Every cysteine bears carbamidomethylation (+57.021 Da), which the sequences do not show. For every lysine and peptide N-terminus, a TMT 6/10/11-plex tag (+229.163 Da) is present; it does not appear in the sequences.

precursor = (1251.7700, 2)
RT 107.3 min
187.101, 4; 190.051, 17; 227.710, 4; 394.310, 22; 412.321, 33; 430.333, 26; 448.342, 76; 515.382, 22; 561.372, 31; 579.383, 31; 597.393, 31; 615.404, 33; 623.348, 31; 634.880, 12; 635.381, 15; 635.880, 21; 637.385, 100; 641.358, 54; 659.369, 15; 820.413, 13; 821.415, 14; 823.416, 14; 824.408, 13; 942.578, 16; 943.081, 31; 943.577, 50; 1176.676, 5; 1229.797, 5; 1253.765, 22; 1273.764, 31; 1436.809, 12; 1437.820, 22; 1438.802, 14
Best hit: LVKAVPYPPTTRLTMK
Match probability: 0.60
Not ruled out: none of these [0.40]
Fragment ions:
y8: 1176.676
y9: 1273.764
y9++: 637.385
y10: 1436.809
b7: 1229.797

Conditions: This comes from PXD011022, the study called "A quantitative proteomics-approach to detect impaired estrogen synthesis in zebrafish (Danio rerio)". Origin (species): Danio rerio. Tissue homogenized in urea/thiourea/CHAPS/TEAB; TCEP reduction, iodoacetamide alkylation, overnight trypsin digestion; TMT-6plex labelling and pooling; nanoLC gradient 5–95% acetonitrile, data-dependent acquisition on Q Exactive. Recorded for this sample: material: testis; time: 21 days exposure. The proteins had been digested by trypsin. The mass spectrometer used for acquisition was Q Exactive.